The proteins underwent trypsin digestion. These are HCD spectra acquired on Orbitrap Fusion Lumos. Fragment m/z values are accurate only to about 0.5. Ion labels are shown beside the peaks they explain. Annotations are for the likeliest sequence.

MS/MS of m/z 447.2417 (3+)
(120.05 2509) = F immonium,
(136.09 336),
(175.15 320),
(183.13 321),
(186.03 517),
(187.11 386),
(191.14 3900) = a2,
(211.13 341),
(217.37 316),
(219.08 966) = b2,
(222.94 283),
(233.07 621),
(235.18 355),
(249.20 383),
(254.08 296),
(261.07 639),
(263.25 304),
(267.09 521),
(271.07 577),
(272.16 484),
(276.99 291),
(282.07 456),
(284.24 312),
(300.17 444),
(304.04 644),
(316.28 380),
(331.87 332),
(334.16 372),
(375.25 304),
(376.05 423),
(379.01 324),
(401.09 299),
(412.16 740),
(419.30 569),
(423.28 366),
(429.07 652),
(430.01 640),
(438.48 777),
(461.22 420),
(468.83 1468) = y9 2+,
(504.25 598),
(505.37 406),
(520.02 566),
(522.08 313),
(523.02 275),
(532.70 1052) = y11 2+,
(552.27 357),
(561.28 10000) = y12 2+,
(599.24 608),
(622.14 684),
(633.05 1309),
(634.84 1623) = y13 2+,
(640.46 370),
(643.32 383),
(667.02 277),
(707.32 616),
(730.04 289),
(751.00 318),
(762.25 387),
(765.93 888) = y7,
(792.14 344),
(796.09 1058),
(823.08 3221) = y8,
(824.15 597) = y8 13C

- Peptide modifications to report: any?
  No modifications to list.

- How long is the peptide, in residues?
  14 residues long.

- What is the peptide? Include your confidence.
  AFGGALGGFTTGRK (99%)

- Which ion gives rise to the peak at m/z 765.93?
  The ion y7 accounts for m/z 765.93: the last 7 residues (GFTTGRK), charge 1+.